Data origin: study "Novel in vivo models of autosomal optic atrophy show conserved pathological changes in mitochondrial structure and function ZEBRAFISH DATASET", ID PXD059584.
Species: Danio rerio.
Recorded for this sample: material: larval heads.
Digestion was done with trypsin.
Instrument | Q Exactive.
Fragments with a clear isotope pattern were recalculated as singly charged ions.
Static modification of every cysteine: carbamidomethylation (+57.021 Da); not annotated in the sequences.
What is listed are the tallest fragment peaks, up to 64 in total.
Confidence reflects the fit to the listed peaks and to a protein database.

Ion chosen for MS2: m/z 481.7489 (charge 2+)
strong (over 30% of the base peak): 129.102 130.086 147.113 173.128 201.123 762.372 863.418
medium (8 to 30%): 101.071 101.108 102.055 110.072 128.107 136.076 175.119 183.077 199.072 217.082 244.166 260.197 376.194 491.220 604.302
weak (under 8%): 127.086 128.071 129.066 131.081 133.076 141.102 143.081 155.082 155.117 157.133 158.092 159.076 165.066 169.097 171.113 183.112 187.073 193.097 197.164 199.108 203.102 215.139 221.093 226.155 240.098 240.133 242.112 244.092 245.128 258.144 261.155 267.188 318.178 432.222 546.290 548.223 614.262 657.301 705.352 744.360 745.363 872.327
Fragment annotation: 175.119 (y1 +R); 376.194 (y3 +SN); 491.220 (y4 +D); 604.302 (y5 +L); 705.352 (y6 +T); 762.372 (y7 +G); 863.418 (y8 +T); 201.123 (b2 +VT); 258.144 (b3 +G); 158.092 (y1-NH3); 744.360 (y7-H2O); 183.112 (b2-H2O); 240.133 (b3-H2O); 173.128 (a2); 131.081 (internal TG-CO); 159.076 (internal TG); 215.139 (internal TL)
Proposed sequence: VTGTLDSNR - 99%
Chemical formula: C38H67N13O16
Monoisotopic mass: 961.4829 Da
Precursor error: +0.4 ppm
Matched intensity: 44%
Backbone bonds with an ion: 7 of 8
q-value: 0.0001
Protein match: Fascin (fscn1a, Q08C47)
Residues: 397-405
Organism: Danio rerio
Order not shown by the fragments: S7-N8